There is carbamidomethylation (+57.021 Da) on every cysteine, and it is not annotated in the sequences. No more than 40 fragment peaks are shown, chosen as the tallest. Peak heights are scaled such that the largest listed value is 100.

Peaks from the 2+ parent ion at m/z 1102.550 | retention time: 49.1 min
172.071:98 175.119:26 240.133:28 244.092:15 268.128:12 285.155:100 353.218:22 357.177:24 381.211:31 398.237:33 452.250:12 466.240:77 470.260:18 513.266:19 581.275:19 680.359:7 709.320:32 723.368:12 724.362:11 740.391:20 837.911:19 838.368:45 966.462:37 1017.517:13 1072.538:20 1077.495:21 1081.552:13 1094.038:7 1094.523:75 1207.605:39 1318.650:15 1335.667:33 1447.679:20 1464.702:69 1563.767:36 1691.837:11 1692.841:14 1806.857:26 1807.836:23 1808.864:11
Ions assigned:
175.119 y1 +R
466.240 y3 +YQ
709.320 y5 +QD
838.368 y6 +E
966.462 y7 +K
1094.523 y8 +Q
1207.605 y9 +I
1335.667 y10 +Q
1464.702 y11 +E
1563.767 y12 +V
1691.837 y13 +Q
1806.857 y14 +D
172.071 b1 +[+43.0058]-Q
285.155 b2 +L
398.237 b3 +L
513.266 b4 +D
740.391 b6 +QV
1077.495 y8-17
1447.679 y11-17
837.911 y13-17^2
268.128 b2-17
381.211 b3-17
723.368 b6-17
1094.038 parent-17^2
244.092 int(DQ)
357.177 int(LDQ)
470.260 int(LLDQ)
1692.841 y13 13C
Candidates, best first:
1. [+43.0058]-QLLDQVEQIQKEQDYQR (confidence 0.99)
Calculated mass: 2203.0869 Da | Matched intensity: 83% | Backbone bonds with an ion: 14 of 16 | Organism: Homo sapiens | Observed mass: 2203.085 Da

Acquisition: Species of origin: Homo sapiens. Conditions of this sample: material: lung tissue; clinical group: lung squamous cell carcinoma tumor; method: label-free LC-MS/MS, Q Exactive, basic reversed-phase fractionation; fraction: bRPLC fraction 01. Proteolysis: trypsin. Note that fragmentation was by HCD.